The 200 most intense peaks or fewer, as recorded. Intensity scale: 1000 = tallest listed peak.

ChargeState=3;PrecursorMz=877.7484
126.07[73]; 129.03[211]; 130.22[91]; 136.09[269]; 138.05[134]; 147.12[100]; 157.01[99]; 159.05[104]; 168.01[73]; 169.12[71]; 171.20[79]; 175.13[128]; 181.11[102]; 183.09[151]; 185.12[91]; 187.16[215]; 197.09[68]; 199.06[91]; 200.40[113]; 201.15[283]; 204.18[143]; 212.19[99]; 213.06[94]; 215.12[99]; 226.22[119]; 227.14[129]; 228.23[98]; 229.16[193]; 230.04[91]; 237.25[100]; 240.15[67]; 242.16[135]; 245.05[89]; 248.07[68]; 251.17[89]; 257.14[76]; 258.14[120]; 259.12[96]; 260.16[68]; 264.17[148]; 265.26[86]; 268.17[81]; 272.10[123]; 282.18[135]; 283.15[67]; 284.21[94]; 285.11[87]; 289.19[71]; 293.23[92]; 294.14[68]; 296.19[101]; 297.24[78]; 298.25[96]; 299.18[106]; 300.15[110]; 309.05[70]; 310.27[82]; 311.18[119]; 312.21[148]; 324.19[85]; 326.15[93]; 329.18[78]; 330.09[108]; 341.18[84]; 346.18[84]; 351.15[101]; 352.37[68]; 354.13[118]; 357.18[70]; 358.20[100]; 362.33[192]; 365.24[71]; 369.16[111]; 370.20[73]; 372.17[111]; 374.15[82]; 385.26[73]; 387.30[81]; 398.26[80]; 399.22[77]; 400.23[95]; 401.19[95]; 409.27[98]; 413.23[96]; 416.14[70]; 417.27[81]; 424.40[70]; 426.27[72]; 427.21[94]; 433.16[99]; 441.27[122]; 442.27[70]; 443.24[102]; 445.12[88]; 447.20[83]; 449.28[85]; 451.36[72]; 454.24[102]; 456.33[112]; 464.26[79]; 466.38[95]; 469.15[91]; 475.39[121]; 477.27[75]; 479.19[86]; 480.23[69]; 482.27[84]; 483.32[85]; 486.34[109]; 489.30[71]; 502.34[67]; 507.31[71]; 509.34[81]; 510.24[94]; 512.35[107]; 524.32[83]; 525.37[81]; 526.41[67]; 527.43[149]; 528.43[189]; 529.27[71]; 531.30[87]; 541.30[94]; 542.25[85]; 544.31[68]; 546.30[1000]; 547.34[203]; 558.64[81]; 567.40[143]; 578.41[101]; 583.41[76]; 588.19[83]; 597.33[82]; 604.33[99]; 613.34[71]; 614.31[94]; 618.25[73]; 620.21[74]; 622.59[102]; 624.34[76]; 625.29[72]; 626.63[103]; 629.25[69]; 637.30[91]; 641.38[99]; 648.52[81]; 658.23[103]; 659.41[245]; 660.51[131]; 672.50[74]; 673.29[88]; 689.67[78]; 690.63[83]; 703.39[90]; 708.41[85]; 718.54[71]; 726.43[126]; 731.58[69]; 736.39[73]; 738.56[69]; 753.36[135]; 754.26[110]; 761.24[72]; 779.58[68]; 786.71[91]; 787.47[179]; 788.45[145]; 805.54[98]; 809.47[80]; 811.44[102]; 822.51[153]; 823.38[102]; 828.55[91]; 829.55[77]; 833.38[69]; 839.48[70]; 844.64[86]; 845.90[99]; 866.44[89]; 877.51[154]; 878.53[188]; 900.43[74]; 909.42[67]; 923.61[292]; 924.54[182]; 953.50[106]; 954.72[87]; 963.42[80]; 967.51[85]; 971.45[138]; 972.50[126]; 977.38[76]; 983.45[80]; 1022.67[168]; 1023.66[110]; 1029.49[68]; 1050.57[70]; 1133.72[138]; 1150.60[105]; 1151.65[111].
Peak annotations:
- 147.12: y1
- 362.33: y3
- 449.28: y4
- 546.30: y5
- 659.41: y6
- 822.51: y7
- 923.61: y8
- 1022.67: y9
- 1150.60: y10
- 1151.65: y20^2
- 229.16: b2
- 624.34: b6-H3PO4
- 753.36: b7-H3PO4
- 833.38: b7-H2O
- 971.45: b9-H3PO4
- 805.54: b14^2 or y7-NH3
- 136.09: immonium Y
- 547.34: y5 13C
- 660.51: y6 13C
- 823.38: y7 13C
- 924.54: y8 13C
- 1023.66: y9 13C
Peptide: DLTQS(ph)PEMSPTTIQVTYLPSSQK (40%) or DLTQSPEMS(ph)PTTIQVTYLPSSQK (35%) or DLT(ph)QSPEMSPTTIQVTYLPSSQK (10%) or DLTQSPEMSPT(ph)TIQVTYLPSSQK (5%)
Protein match: Protein C1orf43 homolog (Q8R092) | Position in protein: 207-229 | Organism: Mus musculus | Observed mass: 2630.223 Da

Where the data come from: The biological material was derived from Mus musculus. Run on Orbitrap Fusion Lumos. Low-resolution MS/MS; allow 0.5 m/z on fragment masses.